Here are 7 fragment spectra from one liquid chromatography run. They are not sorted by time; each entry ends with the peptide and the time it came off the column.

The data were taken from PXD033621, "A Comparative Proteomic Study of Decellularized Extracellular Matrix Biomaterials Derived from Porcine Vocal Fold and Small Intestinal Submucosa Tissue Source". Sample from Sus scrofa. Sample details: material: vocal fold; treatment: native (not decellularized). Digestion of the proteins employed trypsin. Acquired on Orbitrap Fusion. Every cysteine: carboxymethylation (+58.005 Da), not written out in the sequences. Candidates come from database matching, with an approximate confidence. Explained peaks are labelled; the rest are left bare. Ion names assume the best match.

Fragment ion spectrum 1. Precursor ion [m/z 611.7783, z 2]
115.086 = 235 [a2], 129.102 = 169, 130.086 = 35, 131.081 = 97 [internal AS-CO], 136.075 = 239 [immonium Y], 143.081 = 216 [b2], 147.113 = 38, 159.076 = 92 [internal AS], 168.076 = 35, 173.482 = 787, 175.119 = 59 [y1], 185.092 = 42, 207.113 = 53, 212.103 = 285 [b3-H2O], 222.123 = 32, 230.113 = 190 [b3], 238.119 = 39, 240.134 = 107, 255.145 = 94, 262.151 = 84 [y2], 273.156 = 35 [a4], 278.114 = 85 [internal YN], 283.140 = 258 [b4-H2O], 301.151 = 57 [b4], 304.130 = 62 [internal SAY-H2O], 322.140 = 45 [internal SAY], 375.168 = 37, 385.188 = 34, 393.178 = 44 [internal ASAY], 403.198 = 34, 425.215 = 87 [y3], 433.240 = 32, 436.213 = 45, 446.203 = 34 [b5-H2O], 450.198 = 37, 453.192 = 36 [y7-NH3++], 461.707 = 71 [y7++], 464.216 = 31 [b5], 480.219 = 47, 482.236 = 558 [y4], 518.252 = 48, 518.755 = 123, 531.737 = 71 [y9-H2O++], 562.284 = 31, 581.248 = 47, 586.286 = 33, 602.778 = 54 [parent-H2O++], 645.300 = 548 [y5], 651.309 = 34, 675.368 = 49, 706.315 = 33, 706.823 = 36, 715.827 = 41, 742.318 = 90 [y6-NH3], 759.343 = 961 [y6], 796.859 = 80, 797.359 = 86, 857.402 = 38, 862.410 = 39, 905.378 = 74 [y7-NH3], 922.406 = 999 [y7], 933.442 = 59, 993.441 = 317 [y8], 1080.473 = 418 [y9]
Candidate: AASAYNYGYSR, near certain, 99%
Eluted at 26.8 min

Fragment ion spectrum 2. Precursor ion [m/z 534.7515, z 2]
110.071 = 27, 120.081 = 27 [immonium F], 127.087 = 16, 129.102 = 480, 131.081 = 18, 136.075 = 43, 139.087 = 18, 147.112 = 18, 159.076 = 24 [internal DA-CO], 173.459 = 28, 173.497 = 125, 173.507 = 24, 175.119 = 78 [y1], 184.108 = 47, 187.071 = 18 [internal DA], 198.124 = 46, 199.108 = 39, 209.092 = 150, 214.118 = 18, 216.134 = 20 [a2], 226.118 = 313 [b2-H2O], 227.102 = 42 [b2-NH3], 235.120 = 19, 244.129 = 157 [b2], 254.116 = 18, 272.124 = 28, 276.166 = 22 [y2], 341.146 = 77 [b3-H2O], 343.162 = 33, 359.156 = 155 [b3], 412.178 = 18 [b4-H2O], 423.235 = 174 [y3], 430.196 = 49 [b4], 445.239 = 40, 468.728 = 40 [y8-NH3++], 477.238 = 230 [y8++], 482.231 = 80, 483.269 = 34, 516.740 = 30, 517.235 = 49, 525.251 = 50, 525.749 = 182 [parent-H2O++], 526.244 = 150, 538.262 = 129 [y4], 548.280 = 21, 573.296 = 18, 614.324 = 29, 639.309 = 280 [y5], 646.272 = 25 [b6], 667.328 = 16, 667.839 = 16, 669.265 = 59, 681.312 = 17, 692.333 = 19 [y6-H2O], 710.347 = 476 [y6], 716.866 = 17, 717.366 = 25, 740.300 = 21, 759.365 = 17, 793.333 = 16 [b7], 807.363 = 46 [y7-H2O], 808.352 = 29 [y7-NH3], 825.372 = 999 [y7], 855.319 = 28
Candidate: DKDATDFTR, near certain, 99%
Eluted at 18.1 min

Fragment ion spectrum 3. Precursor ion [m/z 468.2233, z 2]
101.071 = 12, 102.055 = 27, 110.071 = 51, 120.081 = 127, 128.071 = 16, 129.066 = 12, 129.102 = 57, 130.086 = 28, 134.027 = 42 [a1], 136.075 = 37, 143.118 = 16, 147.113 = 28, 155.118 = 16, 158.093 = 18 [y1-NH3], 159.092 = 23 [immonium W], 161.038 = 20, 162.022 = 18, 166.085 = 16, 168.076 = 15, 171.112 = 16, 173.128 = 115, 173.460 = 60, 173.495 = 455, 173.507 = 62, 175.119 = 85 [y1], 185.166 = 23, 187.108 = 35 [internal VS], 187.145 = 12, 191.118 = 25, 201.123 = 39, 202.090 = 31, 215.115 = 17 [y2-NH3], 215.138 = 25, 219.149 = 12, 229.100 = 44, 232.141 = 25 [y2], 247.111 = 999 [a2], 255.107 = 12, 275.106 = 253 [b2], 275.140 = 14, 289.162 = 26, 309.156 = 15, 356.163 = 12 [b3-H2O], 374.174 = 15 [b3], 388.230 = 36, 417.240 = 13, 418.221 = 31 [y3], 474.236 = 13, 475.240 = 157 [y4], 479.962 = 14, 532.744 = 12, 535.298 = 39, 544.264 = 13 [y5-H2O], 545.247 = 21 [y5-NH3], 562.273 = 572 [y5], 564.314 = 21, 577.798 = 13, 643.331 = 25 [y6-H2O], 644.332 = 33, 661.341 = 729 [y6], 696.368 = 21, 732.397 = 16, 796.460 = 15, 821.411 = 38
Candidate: CIVSGWGR, very likely, 95%
Eluted at 59.7 min

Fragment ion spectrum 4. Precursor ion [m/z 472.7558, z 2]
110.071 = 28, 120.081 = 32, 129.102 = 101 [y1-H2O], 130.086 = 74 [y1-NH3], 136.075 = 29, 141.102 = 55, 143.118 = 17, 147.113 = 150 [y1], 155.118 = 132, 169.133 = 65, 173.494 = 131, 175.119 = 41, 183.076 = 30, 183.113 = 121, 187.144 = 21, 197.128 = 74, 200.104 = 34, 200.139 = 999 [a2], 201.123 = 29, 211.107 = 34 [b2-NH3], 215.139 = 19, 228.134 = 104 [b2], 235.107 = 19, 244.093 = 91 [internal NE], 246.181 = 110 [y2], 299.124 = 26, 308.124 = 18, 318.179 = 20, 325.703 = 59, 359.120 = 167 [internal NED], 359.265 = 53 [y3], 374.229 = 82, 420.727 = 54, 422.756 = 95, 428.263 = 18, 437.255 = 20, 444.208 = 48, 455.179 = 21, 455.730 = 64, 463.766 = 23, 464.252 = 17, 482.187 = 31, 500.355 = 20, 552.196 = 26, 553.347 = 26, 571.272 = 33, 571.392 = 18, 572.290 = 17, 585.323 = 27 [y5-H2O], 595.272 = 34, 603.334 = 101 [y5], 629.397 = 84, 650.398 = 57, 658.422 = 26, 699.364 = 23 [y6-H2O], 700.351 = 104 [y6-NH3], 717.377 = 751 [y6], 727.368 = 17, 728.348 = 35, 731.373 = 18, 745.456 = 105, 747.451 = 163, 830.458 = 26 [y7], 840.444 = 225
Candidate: NINEDIVK, near certain, 99%
Eluted at 29.1 min

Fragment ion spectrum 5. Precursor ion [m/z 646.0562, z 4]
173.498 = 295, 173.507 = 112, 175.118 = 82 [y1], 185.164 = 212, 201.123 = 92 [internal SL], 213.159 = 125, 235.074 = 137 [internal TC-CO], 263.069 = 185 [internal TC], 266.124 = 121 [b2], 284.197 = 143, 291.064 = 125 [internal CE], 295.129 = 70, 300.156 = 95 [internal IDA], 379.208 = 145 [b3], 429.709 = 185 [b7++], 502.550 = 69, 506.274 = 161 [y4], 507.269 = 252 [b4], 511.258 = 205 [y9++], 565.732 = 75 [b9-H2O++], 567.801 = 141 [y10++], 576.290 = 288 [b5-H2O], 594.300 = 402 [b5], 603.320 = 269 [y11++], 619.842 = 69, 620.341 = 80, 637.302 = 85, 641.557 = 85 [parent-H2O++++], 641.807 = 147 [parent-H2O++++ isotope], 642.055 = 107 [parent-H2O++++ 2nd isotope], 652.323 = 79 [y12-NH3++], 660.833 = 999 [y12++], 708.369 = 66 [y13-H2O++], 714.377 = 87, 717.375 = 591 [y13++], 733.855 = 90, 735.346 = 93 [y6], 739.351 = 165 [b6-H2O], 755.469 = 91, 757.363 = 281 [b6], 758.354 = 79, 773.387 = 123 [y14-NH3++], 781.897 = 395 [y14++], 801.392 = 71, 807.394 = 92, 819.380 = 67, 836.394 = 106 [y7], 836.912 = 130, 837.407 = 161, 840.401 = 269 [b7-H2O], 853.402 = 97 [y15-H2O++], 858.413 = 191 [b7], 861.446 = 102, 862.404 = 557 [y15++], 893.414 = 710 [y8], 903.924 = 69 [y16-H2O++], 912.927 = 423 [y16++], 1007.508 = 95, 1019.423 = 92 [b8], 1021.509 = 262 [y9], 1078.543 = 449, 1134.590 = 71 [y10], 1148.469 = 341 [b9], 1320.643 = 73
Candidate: HQIQSYTCEIDALKGTNDSLMR, near certain, 99%
Eluted at 73.5 min

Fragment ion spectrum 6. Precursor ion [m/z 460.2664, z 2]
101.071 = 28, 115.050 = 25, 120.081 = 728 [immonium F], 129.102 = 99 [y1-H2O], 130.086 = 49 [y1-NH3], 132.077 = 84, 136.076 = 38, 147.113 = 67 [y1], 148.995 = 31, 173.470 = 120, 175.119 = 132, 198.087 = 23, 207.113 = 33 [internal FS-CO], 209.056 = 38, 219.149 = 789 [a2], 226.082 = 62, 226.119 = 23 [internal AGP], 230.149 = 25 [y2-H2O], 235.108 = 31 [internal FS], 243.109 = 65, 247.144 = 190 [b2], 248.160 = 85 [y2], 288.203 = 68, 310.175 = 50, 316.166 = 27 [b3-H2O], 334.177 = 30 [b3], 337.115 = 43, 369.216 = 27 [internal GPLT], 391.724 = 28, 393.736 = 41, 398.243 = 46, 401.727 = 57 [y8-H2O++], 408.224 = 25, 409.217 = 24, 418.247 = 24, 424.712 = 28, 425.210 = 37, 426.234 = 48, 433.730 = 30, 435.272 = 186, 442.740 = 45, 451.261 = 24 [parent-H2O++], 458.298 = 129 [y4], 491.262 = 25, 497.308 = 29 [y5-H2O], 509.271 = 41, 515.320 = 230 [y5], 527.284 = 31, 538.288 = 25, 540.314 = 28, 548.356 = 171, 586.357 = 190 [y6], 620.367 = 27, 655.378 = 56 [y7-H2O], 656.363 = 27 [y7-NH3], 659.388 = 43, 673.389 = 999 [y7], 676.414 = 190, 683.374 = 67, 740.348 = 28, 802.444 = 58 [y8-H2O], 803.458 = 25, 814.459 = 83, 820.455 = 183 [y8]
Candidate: VFSAGPLTK, near certain, 99%
Eluted at 39.3 min

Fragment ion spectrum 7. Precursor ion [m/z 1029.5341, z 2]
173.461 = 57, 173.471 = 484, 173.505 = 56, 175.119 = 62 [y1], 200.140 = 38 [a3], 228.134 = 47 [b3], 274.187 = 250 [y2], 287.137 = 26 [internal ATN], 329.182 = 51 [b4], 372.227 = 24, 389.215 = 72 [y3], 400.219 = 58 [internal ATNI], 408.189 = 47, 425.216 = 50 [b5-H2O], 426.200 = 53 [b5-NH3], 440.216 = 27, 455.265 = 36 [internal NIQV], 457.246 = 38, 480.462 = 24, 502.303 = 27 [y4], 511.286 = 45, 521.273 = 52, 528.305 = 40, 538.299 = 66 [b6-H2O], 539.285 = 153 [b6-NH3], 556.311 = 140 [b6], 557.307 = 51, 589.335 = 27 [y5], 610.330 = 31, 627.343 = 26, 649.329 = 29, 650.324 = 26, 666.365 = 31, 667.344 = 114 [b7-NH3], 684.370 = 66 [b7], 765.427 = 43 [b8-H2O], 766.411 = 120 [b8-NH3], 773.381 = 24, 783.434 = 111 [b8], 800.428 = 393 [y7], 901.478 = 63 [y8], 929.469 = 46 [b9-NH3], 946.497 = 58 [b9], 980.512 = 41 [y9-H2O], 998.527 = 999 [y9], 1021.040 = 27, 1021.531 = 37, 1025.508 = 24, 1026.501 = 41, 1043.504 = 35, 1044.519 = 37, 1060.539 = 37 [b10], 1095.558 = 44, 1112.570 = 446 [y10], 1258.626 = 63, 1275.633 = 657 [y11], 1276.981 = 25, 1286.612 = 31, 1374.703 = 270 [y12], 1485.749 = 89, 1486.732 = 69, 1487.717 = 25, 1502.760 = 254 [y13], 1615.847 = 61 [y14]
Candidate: GVATNIQVYNPTPNSLDVR, near certain, 99%
Eluted at 74.0 min